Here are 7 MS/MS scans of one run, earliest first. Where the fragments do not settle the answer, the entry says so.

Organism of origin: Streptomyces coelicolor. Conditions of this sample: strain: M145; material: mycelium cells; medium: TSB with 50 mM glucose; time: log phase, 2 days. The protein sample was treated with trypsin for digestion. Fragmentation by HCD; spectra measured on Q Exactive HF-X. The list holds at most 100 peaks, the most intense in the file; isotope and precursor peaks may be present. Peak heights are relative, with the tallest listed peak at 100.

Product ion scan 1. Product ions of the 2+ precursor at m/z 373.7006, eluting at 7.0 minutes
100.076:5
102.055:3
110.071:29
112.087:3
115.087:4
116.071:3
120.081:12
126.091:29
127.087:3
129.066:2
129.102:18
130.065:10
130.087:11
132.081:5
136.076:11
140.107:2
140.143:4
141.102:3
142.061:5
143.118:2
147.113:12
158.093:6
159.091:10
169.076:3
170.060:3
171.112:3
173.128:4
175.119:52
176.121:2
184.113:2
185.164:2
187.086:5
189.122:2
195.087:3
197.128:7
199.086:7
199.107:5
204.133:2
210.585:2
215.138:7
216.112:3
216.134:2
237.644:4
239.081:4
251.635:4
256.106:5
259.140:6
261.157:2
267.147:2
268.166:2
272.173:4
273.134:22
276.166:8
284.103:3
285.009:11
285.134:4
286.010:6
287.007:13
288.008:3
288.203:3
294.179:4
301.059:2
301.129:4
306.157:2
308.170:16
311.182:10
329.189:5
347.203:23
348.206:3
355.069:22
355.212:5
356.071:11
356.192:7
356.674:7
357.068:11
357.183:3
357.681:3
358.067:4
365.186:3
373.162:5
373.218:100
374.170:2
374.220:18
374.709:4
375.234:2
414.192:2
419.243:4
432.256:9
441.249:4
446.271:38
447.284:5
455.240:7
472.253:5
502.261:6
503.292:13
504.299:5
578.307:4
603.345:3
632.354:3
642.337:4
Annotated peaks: no assignments
Best match: no reliable match

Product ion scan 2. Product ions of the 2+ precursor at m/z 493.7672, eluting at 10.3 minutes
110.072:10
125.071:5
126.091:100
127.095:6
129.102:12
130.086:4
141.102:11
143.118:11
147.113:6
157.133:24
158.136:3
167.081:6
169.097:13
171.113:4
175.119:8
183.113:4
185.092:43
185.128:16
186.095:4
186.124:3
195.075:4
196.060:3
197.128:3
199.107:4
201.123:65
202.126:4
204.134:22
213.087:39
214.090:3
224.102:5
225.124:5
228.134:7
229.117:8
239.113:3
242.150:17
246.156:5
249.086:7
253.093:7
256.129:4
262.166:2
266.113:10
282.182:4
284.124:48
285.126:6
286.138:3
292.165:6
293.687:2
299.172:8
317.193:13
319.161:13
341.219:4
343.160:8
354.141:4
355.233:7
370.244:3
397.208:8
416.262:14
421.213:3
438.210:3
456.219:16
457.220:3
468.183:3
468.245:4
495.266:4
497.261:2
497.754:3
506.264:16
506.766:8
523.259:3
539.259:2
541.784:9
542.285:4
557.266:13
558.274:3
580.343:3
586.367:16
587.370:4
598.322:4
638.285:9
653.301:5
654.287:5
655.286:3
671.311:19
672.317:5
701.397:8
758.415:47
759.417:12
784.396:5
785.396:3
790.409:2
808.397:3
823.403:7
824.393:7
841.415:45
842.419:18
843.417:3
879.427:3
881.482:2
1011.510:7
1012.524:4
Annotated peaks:
175.119: y1
246.156: y2
317.193: y3
416.262: y4
586.367: y5
293.687: y5²⁺
701.397: y6
758.415: y7
229.117: b2
286.138: b3
201.123: a2
242.150: int VAA
341.219: int K[+42.0106]VA
343.160: int GDK[+42.0106]
126.091: Imm-K(ac)-NH3
143.118: Imm-K(ac)
127.095: Imm-K(ac)-NH3 13C
202.126: a2 13C
587.370: y5 13C
759.417: y7 13C
Best match: DLGDK[+42.0106]VAAR
Confidence: 95%
Other contenders: none
Precursor error: +0.6 ppm | Explained intensity: 35% | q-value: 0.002

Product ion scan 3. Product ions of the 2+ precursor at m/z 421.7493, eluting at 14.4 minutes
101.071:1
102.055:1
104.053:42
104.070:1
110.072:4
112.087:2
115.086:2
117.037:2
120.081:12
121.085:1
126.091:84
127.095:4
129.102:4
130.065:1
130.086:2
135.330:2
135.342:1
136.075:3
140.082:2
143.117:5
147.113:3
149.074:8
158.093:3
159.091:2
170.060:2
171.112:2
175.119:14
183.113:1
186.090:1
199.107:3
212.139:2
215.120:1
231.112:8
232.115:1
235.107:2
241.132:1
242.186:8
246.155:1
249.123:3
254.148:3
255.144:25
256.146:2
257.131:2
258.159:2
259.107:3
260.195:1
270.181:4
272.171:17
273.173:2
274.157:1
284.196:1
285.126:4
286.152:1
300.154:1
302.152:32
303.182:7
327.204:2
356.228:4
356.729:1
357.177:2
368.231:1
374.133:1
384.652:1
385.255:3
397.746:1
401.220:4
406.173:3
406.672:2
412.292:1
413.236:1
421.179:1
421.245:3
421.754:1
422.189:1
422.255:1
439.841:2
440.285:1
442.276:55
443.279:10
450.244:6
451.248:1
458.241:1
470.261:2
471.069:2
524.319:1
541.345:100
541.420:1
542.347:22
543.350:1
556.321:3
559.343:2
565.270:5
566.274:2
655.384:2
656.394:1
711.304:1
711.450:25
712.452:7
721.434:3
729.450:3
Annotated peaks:
175.119: y1
272.171: y2
385.255: y3
442.276: y4
541.345: y5
711.450: y6
356.228: y6²⁺
302.152: b2
401.220: b3
458.241: b4
158.093: y1-NH3
255.144: y2-NH3
368.231: y3-NH3
524.319: y5-NH3
285.126: b2-NH3
274.157: a2
413.236: precursor-NH3²⁺
171.112: int GI
242.186: int K[+42.0106]V-CO
270.181: int K[+42.0106]V
327.204: int K[+42.0106]VG
440.285: int K[+42.0106]VGI
104.053: Imm-M
112.087: Imm-R-NH3
126.091: Imm-K(ac)-NH3
143.117: Imm-K(ac)
127.095: Imm-K(ac)-NH3 13C
256.146: y2-NH3 13C
273.173: y2 13C
356.729: y6²⁺ 13C
443.279: y4 13C
542.347: y5 13C
543.350: y5 13C2
712.452: y6 13C
Best match: MK[+42.0106]VGIPR
Confidence: 95%
Other contenders: none
Precursor error: -0.4 ppm | Explained intensity: 76% | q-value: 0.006

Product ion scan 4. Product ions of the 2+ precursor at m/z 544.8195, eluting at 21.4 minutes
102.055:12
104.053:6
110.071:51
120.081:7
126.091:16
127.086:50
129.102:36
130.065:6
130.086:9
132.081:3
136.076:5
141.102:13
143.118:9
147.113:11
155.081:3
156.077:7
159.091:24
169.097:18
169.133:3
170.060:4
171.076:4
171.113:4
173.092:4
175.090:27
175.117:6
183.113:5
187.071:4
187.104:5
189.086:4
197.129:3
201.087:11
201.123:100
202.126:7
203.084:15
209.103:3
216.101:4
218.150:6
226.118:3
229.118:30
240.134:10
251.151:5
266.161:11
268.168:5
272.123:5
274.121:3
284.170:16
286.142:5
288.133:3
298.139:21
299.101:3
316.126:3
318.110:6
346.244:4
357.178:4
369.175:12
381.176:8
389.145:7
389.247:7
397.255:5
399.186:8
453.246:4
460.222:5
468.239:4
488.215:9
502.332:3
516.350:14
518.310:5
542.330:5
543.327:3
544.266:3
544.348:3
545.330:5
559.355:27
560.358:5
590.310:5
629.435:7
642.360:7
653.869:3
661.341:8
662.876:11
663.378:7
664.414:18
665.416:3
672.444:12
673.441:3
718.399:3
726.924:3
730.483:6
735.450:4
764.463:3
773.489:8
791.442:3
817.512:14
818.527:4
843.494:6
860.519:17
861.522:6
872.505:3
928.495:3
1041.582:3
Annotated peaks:
175.117: y1
559.355: y5
672.444: y6
773.489: y7
860.519: y8
229.118: b2
542.330: y5-NH3
843.494: y8-NH3
298.139: b3-H2O
399.186: b4-H2O
201.123: a2
202.126: a2 13C
560.358: y5 13C
673.441: y6 13C
861.522: y8 13C
Best match: LDSTLTALVR
Confidence: 85%
Other contenders: none
Precursor error: +0.7 ppm | Explained intensity: 27% | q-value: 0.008

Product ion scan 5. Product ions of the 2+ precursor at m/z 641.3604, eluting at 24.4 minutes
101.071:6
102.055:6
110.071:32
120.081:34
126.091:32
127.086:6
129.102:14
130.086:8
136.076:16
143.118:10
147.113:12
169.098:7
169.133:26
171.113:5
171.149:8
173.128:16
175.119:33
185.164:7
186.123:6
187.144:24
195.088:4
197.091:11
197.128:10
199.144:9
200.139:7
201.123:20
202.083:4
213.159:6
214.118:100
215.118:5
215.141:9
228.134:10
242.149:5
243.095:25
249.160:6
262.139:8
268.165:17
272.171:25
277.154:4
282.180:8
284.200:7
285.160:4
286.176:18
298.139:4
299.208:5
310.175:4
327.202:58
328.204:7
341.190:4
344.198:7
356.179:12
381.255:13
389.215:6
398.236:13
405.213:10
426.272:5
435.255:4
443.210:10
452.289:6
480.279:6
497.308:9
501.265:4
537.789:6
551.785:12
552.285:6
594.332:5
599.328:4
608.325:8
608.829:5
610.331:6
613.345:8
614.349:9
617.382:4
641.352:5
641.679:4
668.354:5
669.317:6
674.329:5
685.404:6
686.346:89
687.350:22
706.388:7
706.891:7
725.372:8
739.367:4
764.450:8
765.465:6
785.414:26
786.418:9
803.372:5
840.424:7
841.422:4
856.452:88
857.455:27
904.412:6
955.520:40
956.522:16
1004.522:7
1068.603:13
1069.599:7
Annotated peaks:
175.119: y1
389.215: y3
686.346: y6
785.414: y7
856.452: y8
955.520: y9
1068.603: y10
214.118: b2
327.202: b3
426.272: b4
497.308: b5
669.317: y6-NH3
197.091: b2-NH3
310.175: b3-NH3
480.279: b5-NH3
186.123: a2
299.208: a3
143.118: int VA-CO
169.098: int PA
169.133: int VP-CO
171.113: int VA
185.164: int LV-CO
197.128: int VP
200.139: int NL-CO
213.159: int LV
228.134: int NL
268.165: int AVP
298.139: int PAE
102.055: Imm-E
328.204: b3 13C
687.350: y6 13C
786.418: y7 13C
857.455: y8 13C
956.522: y9 13C
1069.599: y10 13C
Best match: VNLVAVPAEVDR
Confidence: 95%
Other contenders: none
Precursor error: -2.0 ppm | Explained intensity: 54% | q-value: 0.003

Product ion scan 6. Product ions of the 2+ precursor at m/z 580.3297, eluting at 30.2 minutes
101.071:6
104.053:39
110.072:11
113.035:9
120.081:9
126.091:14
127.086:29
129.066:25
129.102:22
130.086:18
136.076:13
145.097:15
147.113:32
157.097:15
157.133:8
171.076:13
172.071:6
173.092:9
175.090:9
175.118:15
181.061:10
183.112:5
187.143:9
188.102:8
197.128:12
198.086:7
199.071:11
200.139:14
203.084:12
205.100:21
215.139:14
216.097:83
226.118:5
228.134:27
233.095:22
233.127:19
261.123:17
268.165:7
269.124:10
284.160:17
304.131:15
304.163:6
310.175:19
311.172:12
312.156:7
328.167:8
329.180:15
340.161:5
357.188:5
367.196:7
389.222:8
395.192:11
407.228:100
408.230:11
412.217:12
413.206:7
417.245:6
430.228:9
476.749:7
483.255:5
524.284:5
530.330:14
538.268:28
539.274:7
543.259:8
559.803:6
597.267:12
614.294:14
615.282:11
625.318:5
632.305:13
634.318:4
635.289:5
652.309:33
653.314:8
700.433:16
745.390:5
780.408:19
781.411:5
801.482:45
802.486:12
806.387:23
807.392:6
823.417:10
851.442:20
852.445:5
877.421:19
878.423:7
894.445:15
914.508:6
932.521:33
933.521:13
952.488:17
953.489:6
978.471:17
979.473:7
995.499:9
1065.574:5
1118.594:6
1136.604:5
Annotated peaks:
175.118: y1
304.163: y2
417.245: y3
530.330: y4
700.433: y5
801.482: y6
932.521: y7
228.134: b3
914.508: y7-H2O
200.139: a3
104.053: Imm-M
126.091: Imm-K(ac)-NH3
802.486: y6 13C
933.521: y7 13C
Best match: GGIMTK[+42.0106]LIER
Confidence: 98%
Other contenders: none
Precursor error: +1.5 ppm | Explained intensity: 18% | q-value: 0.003

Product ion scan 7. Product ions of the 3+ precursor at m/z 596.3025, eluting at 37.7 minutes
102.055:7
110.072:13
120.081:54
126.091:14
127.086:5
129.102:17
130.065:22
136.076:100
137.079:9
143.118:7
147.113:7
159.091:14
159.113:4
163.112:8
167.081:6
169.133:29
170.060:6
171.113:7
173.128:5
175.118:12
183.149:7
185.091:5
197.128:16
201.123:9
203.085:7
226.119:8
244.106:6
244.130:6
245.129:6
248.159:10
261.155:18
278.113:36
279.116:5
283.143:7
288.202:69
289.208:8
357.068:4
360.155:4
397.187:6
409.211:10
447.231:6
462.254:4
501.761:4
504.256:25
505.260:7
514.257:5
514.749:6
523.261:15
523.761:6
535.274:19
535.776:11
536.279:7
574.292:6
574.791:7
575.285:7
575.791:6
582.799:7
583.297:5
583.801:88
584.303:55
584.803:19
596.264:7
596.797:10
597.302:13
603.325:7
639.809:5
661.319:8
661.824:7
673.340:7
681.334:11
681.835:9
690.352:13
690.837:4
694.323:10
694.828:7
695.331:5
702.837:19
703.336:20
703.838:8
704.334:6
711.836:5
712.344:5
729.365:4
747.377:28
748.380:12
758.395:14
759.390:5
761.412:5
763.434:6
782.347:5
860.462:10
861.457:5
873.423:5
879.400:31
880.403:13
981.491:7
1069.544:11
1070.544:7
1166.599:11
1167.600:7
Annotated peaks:
175.118: y1
288.202: y2
758.395: y6
873.423: y7
1069.544: y9
535.274: y9²⁺
1166.599: y10
583.801: y10²⁺
278.113: b3
603.325: y5-H2O
575.285: y10-NH3²⁺
673.340: y12-NH3²⁺
169.133: int PV-CO
197.128: int PV
245.129: int FP
409.211: int PPVD
110.072: Imm-H
120.081: Imm-F
136.076: Imm-Y
137.079: Imm-Y 13C
279.116: b3 13C
289.208: y2 13C
535.776: y9²⁺ 13C
536.279: y9²⁺ 13C2
575.791: y10-NH3²⁺ 13C
584.303: y10²⁺ 13C
584.803: y10²⁺ 13C2
1070.544: y9 13C
1167.600: y10 13C
Best match: GGYFPVPPVDHFADLR
Confidence: 80%
Other contenders: none